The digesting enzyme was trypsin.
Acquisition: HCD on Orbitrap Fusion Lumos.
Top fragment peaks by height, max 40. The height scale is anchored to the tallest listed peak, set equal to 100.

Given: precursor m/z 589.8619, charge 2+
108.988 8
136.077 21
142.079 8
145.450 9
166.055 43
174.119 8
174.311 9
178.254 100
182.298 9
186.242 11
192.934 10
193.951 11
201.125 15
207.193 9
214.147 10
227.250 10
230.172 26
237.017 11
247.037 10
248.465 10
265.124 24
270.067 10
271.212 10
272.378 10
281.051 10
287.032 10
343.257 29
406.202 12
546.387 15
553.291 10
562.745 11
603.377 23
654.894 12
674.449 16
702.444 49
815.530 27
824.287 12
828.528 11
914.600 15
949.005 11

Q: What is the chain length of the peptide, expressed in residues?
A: The peptide has 8 residues.

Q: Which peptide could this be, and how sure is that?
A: (tmt)-LPYVIVVM(ox) (high, 99%)

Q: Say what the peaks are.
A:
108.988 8 ?
136.077 21 imm Y
142.079 8 ?
145.450 9 ?
166.055 43 y1
174.119 8 ?
174.311 9 ?
178.254 100 ?
182.298 9 ?
186.242 11 ?
192.934 10 ?
193.951 11 ?
201.125 15 y2-CH4SO
207.193 9 ?
214.147 10 ?
227.250 10 ?
230.172 26 intact tag
237.017 11 ?
247.037 10 ?
248.465 10 ?
265.124 24 y2
270.067 10 ?
271.212 10 ?
272.378 10 ?
281.051 10 ?
287.032 10 ?
343.257 29 b1
406.202 12 ?
546.387 15 ?
553.291 10 ?
562.745 11 ?
603.377 23 b3
654.894 12 ?
674.449 16 a4
702.444 49 b4
815.530 27 b5
824.287 12 ?
828.528 11 ?
914.600 15 b6
949.005 11 ?